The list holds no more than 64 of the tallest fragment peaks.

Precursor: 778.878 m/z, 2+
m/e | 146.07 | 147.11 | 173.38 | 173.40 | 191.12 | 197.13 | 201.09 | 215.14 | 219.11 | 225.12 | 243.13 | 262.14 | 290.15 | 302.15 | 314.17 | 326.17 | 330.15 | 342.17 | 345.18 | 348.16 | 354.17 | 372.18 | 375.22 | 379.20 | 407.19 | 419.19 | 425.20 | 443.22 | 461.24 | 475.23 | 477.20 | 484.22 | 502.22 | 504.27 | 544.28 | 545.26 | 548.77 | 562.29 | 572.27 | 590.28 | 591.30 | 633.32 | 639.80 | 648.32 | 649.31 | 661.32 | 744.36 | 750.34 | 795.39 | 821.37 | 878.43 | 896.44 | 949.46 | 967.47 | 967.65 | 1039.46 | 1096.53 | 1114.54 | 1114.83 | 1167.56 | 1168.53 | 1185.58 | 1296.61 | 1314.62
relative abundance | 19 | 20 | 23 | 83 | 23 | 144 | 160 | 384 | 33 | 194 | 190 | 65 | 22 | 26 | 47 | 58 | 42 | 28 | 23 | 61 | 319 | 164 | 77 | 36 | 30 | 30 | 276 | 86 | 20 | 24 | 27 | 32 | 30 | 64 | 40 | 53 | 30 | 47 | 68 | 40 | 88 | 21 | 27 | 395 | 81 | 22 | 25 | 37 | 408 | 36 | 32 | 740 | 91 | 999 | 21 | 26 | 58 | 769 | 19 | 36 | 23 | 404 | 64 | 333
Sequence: ELEAFATFGSELDK, probability 0.99
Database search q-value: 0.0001
Source protein: ATP synthase subunit alpha (atpA, A0A0D8FX63)
Protein positions: 395-408
Protein's organism: Ferrimicrobium acidiphilum
Precursor neutral mass: 1555.741 Da
Residues whose order the peaks leave open: E1-L2
Ions assigned:
147.11	y1 +K
262.14	y2 +D
375.22	y3 +L
504.27	y4 +E
591.30	y5 +S
648.32	y6 +G
795.39	y7 +F
896.44	y8 +T
967.47	y9 +A
1114.54	y10 +F
1185.58	y11 +A
1314.62	y12 +E
243.13	b2 +EL
372.18	b3 +E
443.22	b4 +A
590.28	b5 +F
661.32	b6 +A
878.43	y8-H2O
949.46	y9-H2O
475.23	y9-H2O²⁺
1096.53	y10-H2O
548.77	y10-H2O²⁺
1167.56	y11-H2O
1296.61	y12-H2O
649.31	y12-NH3²⁺
225.12	b2-H2O
354.17	b3-H2O
425.20	b4-H2O
572.27	b5-H2O
744.36	b7-H2O
215.14	a2
562.29	a5
633.32	a6
191.12	internal AF-CO
201.09	internal EA
219.11	internal AF
290.15	internal AFA
314.17	internal LEA
330.15	internal EAF-H2O
348.16	internal EAF
419.19	internal EAFA
461.24	internal LEAF

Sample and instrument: This sample is of Ferrimicrobium acidiphilum DSM 19497 origin. The sample: run type: fraction series; strain: DSM 19497; material: cells; fraction: basic reverse phase fraction 08. Peptides were generated by digestion with trypsin. The instrument in this experiment was Orbitrap Fusion; ions were fragmented by HCD.